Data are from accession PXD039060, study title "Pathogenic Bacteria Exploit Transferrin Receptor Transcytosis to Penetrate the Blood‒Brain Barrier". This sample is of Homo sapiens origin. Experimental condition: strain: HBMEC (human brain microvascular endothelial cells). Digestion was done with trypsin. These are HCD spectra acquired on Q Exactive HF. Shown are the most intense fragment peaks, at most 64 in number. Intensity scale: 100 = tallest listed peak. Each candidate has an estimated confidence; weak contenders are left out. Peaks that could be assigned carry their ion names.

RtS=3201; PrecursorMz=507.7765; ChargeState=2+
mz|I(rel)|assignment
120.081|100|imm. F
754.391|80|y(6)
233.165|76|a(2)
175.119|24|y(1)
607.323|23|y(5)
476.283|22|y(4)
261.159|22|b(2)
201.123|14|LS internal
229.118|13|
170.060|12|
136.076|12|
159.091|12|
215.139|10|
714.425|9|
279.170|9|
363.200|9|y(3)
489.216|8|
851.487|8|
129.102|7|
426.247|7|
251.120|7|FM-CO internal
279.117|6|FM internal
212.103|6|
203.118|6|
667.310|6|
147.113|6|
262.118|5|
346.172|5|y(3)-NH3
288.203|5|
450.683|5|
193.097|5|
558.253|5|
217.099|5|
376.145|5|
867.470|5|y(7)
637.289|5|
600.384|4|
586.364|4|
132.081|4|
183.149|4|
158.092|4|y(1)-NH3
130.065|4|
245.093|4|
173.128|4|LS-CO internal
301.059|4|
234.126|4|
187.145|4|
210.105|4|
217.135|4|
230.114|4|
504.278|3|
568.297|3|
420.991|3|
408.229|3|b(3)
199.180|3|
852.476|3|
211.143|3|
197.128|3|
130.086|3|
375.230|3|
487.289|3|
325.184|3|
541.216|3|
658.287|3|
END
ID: FIFMLSTR [99%]
PTMs: none | Monoisotopic mass: 1013.5368 Da | Error: +1.6 ppm | Bond coverage: 6 of 7 | Source protein: SWI/SNF-related matrix-associated actin-dependent regulator of chromatin subfamily A member 1 (SMARCA1, P28370) | Neutral mass: 1013.538 Da | Residues the ladder does not order: S6-T7